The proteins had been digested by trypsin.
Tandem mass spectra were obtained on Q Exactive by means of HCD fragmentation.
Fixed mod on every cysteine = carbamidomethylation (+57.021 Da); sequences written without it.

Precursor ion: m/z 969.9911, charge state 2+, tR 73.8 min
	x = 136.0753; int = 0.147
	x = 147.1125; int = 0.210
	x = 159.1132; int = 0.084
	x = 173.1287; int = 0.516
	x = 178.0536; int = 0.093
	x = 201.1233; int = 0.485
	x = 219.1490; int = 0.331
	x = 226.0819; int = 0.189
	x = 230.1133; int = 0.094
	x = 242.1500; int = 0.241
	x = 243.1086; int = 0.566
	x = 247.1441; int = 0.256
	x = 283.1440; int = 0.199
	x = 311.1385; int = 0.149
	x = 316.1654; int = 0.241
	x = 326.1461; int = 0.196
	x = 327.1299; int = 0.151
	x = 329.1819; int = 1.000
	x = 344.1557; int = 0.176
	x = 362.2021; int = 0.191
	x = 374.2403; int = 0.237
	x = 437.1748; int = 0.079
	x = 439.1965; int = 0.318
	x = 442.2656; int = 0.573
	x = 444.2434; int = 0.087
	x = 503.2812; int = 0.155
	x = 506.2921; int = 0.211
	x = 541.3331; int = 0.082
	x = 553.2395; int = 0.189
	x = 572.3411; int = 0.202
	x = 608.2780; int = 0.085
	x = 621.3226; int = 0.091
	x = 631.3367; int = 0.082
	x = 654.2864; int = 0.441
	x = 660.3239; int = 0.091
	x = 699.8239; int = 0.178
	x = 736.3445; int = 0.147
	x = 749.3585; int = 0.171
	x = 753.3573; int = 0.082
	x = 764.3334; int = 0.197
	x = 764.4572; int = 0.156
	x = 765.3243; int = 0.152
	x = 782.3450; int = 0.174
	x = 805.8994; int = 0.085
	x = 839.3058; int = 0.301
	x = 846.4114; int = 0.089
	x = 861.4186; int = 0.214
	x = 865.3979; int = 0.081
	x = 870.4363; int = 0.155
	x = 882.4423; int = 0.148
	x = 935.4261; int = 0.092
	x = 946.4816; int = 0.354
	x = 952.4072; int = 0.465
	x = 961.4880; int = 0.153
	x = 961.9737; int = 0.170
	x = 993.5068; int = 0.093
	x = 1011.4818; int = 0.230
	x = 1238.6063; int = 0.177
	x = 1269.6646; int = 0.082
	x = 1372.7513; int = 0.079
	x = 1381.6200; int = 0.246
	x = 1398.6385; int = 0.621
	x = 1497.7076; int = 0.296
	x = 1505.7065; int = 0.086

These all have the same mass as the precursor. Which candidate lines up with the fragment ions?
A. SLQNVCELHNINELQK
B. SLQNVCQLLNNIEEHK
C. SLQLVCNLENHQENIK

SLQLVCNLENHQENIK, choice C. Matched b and y ion counts: 5 for A, 4 for B and 16 for C.

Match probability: 0.99
Fragment ions: 147.1125 y1, 173.1287 a2, 201.1233 b2, 242.1500 LQ internal, 329.1819 b3, 374.2403 y3, 442.2656 b4, 503.2812 y4, 541.3331 b5, 631.3367 y5, 699.8239 y11^2, 749.3585 y12^2, 805.8994 y13^2, 861.4186 y14-NH3^2, 882.4423 y7, 1011.4818 y8, 1238.6063 y10, 1381.6200 y11-NH3, 1398.6385 y11, 1497.7076 y12